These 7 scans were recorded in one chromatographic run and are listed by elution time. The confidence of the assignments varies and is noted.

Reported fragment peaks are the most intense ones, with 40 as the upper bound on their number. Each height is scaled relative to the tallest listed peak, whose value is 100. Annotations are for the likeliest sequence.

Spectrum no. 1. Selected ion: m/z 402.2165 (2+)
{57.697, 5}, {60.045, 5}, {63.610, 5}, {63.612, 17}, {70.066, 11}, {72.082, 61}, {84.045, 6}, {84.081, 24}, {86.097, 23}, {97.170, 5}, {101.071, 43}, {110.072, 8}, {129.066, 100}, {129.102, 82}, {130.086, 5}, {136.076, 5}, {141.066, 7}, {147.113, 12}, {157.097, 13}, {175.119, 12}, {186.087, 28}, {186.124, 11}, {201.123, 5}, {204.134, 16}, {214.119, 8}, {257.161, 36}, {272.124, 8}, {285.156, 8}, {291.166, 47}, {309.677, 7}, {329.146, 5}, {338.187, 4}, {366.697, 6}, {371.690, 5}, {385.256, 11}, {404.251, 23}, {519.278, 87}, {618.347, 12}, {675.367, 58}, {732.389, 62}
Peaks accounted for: 147.113 y1 | 204.134 y2 | 291.166 y3 | 404.251 y4 | 519.278 y5 | 618.347 y6 | 309.677 y6 2+ | 675.367 y7 | 338.187 y7 2+ | 732.389 y8 | 366.697 y8 2+ | 129.066 b2 | 186.087 b3 | 285.156 b4 | 129.102 y1-H2O | 130.086 y1-NH3 | 186.124 y2-H2O | 101.071 a2 | 257.161 a4 | 157.097 internal GV | 201.123 internal IS | 214.119 internal GGV | 272.124 internal GVD | 329.146 internal GGVD | 60.045 imm. S | 72.082 imm. V | 84.081 imm. K-NH3 | 86.097 imm. L/I
Best hit: AGGVDISGK, 99%

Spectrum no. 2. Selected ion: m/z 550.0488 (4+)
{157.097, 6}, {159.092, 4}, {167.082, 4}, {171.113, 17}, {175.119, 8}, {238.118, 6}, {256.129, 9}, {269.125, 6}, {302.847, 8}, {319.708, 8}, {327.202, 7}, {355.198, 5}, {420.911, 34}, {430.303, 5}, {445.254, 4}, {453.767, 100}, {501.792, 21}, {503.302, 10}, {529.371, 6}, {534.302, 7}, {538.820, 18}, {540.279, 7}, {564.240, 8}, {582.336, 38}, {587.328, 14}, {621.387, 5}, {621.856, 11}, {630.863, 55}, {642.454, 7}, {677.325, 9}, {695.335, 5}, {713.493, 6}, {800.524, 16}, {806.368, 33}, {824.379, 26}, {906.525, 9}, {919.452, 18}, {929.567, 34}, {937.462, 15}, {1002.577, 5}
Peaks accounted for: 175.119 y1 | 319.708 y5 2+ | 906.525 y8 | 453.767 y8 2+ | 302.847 y8 3+ | 503.302 y9 2+ | 538.820 y10 2+ | 582.336 y11 2+ | 630.863 y12 2+ | 420.911 y12 3+ | 695.335 b6 | 824.379 b7 | 937.462 b8 | 621.387 y5-NH3 | 445.254 y8-NH3 2+ | 621.856 y12-H2O 2+ | 564.240 b5-H2O | 677.325 b6-H2O | 806.368 b7-H2O | 919.452 b8-H2O | 238.118 internal PSA-H2O | 256.129 internal PSA | 269.125 internal PGN | 355.198 internal PSAV
Best hit: ESIDHIEIPSAVPGNPPLRR, 90%
Another precursor seems to contribute: AVESALVAIVK [z=2] - 171.113 b2 | 430.303 y4 | 529.371 y5 | 642.454 y6 | 713.493 y7 | 800.524 y8 | 929.567 y9

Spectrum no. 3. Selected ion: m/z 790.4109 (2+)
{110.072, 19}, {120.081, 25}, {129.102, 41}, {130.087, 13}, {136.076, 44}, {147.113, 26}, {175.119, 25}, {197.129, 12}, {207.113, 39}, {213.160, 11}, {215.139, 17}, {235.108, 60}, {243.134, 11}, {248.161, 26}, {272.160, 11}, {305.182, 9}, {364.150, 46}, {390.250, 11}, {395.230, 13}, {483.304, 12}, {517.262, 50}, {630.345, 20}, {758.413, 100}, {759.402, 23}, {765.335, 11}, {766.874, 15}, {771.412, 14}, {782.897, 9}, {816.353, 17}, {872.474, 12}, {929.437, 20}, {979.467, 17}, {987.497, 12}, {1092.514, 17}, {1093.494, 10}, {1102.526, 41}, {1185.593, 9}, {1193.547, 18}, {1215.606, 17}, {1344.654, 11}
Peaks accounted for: 147.113 y1 | 248.161 y2 | 395.230 y3 | 483.304 b4 | 1185.593 b10 | 129.102 y1-H2O | 130.087 y1-NH3 | 758.413 precursor-CH4SO 2+ | 120.081 imm. F
Best hit: RLNVPM[+15.9949]TLEDFTK, 90%

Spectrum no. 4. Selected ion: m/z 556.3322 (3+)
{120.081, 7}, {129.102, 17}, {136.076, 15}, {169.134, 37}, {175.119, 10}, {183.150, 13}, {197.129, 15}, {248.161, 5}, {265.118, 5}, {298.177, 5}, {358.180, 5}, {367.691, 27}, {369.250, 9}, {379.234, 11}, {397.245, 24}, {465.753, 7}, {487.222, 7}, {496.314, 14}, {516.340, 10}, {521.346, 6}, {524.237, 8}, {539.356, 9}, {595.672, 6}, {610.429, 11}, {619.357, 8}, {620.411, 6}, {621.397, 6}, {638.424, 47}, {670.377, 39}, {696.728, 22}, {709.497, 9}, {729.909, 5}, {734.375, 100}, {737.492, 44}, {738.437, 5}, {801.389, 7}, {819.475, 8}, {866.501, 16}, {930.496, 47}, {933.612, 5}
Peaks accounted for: 248.161 y2 | 524.237 y4 | 734.375 y6 | 367.691 y6 2+ | 930.496 y8 | 465.753 y8 2+ | 539.356 b5 | 638.424 b6 | 737.492 b7 | 369.250 b7 2+ | 933.612 b9 | 129.102 y1-H2O | 670.377 y6-CH4SO | 866.501 y8-CH4SO | 521.346 b5-H2O | 620.411 b6-H2O | 621.397 b6-NH3 | 610.429 a6 | 709.497 a7 | 169.134 internal VP-CO | 197.129 internal VP | 298.177 internal PIS | 358.180 internal PIM[+15.9949] | 397.245 internal PISV | 487.222 internal PIM[+15.9949]E | 496.314 internal PISVV
Best hit: KIPISVVPVPIM[+15.9949]ETK, 90%

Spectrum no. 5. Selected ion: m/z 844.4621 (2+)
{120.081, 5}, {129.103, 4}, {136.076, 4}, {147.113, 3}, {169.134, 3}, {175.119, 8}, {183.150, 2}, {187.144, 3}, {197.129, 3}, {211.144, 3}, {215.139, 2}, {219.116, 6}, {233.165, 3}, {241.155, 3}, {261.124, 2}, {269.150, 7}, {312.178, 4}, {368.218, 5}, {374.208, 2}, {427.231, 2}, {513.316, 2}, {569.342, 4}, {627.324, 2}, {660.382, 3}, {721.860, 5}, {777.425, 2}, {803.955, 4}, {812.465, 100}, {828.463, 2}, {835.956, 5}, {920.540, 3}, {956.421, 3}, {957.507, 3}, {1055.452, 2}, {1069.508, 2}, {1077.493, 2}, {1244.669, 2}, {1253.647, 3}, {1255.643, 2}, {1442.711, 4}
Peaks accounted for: 175.119 y1 | 1244.669 b10 | 427.231 y4-NH3 | 812.465 precursor-CH4SO 2+ | 835.956 precursor-NH3 2+ | 120.081 imm. F
Best hit: RVPELM[+15.9949]EIFLPATR, 60%

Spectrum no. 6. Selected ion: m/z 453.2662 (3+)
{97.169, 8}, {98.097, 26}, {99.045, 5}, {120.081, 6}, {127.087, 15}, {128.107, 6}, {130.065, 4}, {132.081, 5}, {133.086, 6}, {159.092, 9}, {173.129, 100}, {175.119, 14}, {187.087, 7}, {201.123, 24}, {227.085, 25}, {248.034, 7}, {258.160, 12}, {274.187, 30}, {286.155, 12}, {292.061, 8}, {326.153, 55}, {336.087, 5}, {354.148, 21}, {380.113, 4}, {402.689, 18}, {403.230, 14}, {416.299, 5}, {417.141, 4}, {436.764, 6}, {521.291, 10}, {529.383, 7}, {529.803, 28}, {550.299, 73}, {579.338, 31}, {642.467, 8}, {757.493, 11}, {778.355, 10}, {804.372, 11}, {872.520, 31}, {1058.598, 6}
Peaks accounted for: 416.299 y3 | 529.383 y4 | 642.467 y5 | 757.493 y6 | 872.520 y7 | 436.764 y7 2+ | 1058.598 y8 | 529.803 y8 2+ | 579.338 y9 2+ | 201.123 b2 | 521.291 y8-NH3 2+ | 173.129 a2 | 258.160 internal VW-CO | 286.155 internal VW | 417.141 internal WDD | 159.092 imm. W
Best hit: SIVWDDLLLRK, 99%

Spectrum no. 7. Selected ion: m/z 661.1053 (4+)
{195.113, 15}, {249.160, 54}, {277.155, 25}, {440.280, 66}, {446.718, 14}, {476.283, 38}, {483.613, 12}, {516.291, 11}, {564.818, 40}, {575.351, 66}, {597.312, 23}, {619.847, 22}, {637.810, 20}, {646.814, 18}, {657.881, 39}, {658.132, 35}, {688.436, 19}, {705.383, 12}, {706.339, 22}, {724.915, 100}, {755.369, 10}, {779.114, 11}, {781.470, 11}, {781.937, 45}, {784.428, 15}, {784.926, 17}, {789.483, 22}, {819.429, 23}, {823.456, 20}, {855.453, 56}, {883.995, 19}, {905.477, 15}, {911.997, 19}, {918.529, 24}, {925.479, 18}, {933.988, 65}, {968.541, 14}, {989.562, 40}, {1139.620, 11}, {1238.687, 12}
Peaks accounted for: 1139.620 y10 | 1238.687 y11 | 619.847 y11 2+ | 724.915 y13 2+ | 483.613 y13 3+ | 781.937 y14 2+ | 855.453 y15 2+ | 911.997 y16 2+ | 968.541 y17 2+ | 277.155 b2 | 706.339 b6 | 819.429 b7 | 823.456 y15-CH4SO 2+ | 249.160 a2
Best hit: YLEATQLIM[+15.9949]NPIVESVRPLHSSK, 90%
Another precursor seems to contribute: IGNQNLDHVAETIVSITR [z=3] - 476.283 y4 | 575.351 y5 | 688.436 y6 | 755.369 b7 | 789.483 y7 | 918.529 y8 | 989.562 y9

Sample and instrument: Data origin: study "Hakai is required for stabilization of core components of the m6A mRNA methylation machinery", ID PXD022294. Material from Drosophila melanogaster was analysed. The sample: strain: S2R+; material: cells; genotype: control knockdown (lacZ dsRNA). The enzyme used for digestion was trypsin. Acquisition details: instrument Q Exactive Plus, fragmentation HCD.